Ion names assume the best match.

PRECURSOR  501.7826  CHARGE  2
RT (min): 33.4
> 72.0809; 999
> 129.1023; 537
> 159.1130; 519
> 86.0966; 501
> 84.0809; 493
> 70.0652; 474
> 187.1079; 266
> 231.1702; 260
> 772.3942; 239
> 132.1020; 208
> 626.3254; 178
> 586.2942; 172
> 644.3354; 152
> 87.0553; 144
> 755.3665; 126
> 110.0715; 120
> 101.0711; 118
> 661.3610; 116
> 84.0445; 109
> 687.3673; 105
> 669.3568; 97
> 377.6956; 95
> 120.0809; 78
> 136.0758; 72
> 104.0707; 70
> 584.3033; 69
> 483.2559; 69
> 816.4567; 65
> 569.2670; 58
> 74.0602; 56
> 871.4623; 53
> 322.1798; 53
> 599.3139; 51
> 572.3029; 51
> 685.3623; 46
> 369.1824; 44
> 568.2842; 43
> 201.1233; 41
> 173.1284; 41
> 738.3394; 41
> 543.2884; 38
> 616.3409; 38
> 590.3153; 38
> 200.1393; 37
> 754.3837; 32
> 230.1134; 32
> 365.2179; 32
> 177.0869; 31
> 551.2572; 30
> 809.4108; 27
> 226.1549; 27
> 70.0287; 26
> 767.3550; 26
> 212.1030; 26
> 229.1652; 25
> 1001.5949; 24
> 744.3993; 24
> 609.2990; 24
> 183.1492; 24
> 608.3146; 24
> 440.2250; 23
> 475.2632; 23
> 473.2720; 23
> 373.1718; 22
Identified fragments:
y1: 132.1020
y2: 231.1702
y7: 816.4567
b2: 187.1079
b5: 543.2884
b6: 644.3354
b7: 772.3942
b8: 871.4623
b6-H2O: 626.3254
b7-H2O: 754.3837
b7-NH3: 755.3665
b7-H2O++: 377.6956
a2: 159.1130
a6: 616.3409
a7: 744.3993
internal TQ-H2O: 212.1030
internal TQ: 230.1134
immonium V: 72.0809
immonium T: 74.0602
immonium Q-NH3: 84.0445
immonium K-NH3: 84.0809
immonium L/I: 86.0966
immonium N: 87.0553
immonium Q: 101.0711
Interpretation: SVKNNTQVL
Confidence in the match: almost certain
PTMs: none; Formula: C42H75N13O15; Intensity explained: 62%; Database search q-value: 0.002; Source protein: Small nuclear ribonucleoprotein Sm D2 (SNRPD2, P62316); Residues: 35-43; Observed mass: 1001.551 Da; Residues whose order the peaks leave open: S1-V2, K3-N5

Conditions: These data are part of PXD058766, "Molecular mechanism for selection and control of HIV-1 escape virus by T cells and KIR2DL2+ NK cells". Species listed for the study: Homo sapiens and Human immunodeficiency virus 1. Recorded for this sample: strain: CD4.221-C*12:02; material: B lymphoblastoid cells; treatment: HIV-1 NL4-3 PolV472A infection; genotype: virus Pol V472A mutant; time: 3 days post infection; extract: HLA class I peptides (W6/32 immunoprecipitation); fraction: even fraction pool. Protease treatment was omitted before the peptides were measured. Source instrument: Q Exactive HF.